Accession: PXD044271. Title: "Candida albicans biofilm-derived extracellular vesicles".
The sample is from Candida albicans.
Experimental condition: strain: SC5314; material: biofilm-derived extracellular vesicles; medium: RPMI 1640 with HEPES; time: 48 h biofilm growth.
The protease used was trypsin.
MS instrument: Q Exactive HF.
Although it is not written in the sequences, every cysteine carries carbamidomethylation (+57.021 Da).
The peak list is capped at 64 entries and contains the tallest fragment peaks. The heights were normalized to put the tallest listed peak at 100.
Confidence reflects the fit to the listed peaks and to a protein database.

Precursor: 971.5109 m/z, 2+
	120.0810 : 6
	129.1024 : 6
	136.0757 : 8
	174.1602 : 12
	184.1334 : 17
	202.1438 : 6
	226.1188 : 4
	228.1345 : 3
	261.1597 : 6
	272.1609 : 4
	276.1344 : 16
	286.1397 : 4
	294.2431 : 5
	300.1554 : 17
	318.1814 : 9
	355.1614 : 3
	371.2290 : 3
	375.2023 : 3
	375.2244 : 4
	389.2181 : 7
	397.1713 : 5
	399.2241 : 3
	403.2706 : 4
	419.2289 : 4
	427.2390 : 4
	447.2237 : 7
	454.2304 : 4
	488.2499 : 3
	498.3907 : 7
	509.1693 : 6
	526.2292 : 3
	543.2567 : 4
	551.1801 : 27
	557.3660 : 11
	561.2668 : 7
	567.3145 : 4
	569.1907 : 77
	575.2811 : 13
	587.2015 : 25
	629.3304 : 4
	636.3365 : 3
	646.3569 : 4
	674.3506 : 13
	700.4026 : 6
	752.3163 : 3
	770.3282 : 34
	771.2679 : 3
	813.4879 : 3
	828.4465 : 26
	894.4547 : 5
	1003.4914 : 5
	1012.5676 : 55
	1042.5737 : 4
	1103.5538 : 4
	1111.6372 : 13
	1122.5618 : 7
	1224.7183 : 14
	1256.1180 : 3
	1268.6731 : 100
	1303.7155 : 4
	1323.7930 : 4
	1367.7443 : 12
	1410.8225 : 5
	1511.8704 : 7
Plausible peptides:
- ADIFQVPETLPQEVLDK 0.90
Modified residues: none; Chemical formula: C88H140N20O29; Error: -1.2 ppm; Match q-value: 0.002; Species: Candida albicans; Measured neutral mass: 1941.007 Da; Residues whose order the peaks leave open: A1-I3, P7-E8, T9-L10, P11-V14, L15-K17
Assigned peaks: 375.2244 is y3 | 828.4465 is y7 | 1042.5737 is y9 | 1268.6731 is y11 | 1367.7443 is y12 | 300.1554 is b3 | 447.2237 is b4 | 575.2811 is b5 | 674.3506 is b6 | 129.1024 is y1-H2O | 272.1609 is a3 | 419.2289 is a4 | 646.3569 is a6 | 355.1614 is internal PQE | 375.2023 is internal FQV | 389.2181 is internal IFQ | 454.2304 is internal QVPE | 567.3145 is internal PQEVL | 120.0810 is F immonium